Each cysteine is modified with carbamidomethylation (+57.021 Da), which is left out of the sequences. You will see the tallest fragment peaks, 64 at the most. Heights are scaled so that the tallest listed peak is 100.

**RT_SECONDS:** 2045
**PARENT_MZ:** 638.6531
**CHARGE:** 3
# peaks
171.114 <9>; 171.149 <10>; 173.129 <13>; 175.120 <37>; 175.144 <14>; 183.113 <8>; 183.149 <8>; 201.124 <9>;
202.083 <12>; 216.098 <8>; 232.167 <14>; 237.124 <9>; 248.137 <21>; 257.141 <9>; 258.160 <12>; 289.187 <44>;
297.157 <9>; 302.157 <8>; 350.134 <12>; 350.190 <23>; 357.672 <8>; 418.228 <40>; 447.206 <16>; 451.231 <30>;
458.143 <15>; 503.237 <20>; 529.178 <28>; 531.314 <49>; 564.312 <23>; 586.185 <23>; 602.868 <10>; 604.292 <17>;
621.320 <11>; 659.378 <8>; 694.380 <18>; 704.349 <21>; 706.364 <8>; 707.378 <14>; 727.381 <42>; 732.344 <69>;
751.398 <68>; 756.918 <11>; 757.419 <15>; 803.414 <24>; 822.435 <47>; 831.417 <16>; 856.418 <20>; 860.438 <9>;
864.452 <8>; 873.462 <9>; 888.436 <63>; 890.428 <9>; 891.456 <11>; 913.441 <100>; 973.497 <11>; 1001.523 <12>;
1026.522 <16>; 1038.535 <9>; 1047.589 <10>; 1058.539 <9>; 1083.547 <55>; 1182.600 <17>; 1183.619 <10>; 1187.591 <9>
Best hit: RVSCTQVGLGEYLFER [99%]
Modifications: only the fixed ones
Calculated mass: 1912.9465 Da
Share of listed intensity explained: 49%
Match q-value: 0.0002
Observed mass: 1912.937 Da
Peak assignments: {"GL internal": 171.114, "y1": 175.120, "GEY internal": 350.134, "b6-H2O 2+": 357.672, "y3": 451.231, "b4": 503.237, "y4": 564.312, "b5": 604.292, "a6": 704.349, "y12 2+": 706.364, "y5": 727.381, "b6": 732.344, "a7": 803.414, "b7": 831.417, "y6": 856.418, "a8": 860.438, "b8": 888.436, "y7": 913.441, "b9": 1001.523, "y8": 1026.522, "b10": 1058.539, "y9": 1083.547, "y10": 1182.600, "b11": 1187.591}

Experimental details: Sampled organism(s): Mustela nigripes. Semen pellets lysed in RIPA buffer with protease/phosphatase inhibitors; S-Trap tryptic digestion; C18 nanoLC (60 min) on Orbitrap Exploris 480, data-dependent top-30 HCD acquisition; label-free quantification with MSFragger/IonQuant. The sample: material: semen (pooled by diet group); method: C18 nanoLC 60 min, Orbitrap Exploris 480, data-dependent acquisition. The proteins were cleaved with trypsin.